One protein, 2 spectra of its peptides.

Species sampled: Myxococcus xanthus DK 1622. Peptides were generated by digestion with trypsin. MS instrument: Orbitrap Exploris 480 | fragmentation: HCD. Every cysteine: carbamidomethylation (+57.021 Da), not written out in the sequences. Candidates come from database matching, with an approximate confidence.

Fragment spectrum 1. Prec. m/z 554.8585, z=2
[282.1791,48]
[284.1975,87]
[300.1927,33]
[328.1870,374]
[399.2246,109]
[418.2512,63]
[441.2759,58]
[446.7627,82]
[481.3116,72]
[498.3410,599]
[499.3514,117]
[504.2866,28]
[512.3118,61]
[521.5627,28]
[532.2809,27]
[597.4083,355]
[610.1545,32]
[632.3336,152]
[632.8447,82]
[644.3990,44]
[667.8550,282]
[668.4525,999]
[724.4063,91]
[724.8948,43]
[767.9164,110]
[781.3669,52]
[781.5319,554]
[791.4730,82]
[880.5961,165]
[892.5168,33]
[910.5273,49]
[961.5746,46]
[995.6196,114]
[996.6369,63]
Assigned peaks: internal VLA at 284.1975, a3 at 300.1927, b3 at 328.1870, internal DVLA at 399.2246, b4 at 441.2759, y4-NH3 at 481.3116, y4 at 498.3410, b5 at 512.3118, y5 at 597.4083, y6 at 668.4525, y7 at 781.5319, y8 at 880.5961, y9 at 995.6196
Ranked matches:
#1 LDVLAVPLLR	confident

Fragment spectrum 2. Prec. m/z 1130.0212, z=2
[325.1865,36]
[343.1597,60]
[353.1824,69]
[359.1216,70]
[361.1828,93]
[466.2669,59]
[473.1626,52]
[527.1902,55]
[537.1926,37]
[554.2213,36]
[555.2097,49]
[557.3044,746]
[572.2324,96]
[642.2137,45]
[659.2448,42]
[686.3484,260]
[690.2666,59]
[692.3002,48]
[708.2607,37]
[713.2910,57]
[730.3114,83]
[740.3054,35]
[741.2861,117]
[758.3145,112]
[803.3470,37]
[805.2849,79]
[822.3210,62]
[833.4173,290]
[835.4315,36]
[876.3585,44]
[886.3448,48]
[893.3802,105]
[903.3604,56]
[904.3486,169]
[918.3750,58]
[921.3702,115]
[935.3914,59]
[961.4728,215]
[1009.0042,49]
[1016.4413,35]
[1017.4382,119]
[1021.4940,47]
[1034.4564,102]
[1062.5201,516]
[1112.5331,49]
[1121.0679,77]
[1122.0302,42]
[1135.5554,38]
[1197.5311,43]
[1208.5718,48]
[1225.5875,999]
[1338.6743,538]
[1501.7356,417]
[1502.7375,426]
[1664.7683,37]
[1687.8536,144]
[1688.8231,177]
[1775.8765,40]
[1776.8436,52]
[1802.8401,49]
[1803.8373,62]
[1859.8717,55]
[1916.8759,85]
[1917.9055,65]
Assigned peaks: b3 at 343.1597, internal EGGD at 359.1216, y3 at 361.1828, b6-H2O at 554.2213, b6-NH3 at 555.2097, y5 at 557.3044, b6 at 572.2324, y6 at 686.3484, a7 at 730.3114, b7-H2O at 740.3054, b7-NH3 at 741.2861, b7 at 758.3145, y7 at 833.4173, a8 at 893.3802, b8-H2O at 903.3604, b8-NH3 at 904.3486, b8 at 921.3702, y8 at 961.4728, b9-H2O at 1016.4413, b9-NH3 at 1017.4382, b9 at 1034.4564, y9 at 1062.5201, b10 at 1197.5311, y10-NH3 at 1208.5718, y10 at 1225.5875, y11 at 1338.6743, y12 at 1501.7356, y12 iso1 at 1502.7375, y14 at 1802.8401, y14 iso1 at 1803.8373, y15 at 1859.8717, y16 at 1916.8759
Ranked matches:
#1 VNEGGDWYIYTQFEPVDAR	confident

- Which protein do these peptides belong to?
  Aminopeptidase (MXAN_7158, Q1CWF2).

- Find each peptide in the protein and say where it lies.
  VNEGGDWYIYTQFEPVDAR (158-176), LDVLAVPLLR (296-305).

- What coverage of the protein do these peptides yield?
  Sequence coverage is 3% (29 of 917 residues).